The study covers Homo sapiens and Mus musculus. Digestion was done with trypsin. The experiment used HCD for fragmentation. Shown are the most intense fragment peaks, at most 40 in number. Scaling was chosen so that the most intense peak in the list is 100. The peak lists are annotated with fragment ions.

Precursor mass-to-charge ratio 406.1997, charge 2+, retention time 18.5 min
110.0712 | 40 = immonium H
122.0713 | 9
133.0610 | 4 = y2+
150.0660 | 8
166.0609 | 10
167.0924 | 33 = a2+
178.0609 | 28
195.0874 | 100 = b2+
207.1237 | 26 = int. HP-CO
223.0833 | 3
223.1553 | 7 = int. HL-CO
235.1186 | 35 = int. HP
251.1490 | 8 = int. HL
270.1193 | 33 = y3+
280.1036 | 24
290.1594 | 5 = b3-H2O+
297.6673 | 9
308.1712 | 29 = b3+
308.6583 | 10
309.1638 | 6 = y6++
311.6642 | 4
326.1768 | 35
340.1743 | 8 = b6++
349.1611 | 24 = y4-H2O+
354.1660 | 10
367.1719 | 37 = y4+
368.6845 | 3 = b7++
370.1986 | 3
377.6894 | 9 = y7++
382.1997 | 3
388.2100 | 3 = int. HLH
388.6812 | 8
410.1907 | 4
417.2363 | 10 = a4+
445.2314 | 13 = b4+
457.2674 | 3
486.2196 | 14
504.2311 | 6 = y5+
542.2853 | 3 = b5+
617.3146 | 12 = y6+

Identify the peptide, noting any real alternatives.
* GHLHPHGG	99%

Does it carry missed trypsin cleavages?
Missed sites: 0.

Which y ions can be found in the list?
y2, y3, y4, y5, y6 and y7.

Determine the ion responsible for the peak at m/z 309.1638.
m/z 309.1638 is y6++: the last 6 residues (LHPHGG), charge 2+.

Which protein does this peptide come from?
Isocitrate dehydrogenase [NAD] subunit, mitochondrial (Idh3b, Q91VA7, Mus musculus), residues 377 to 384.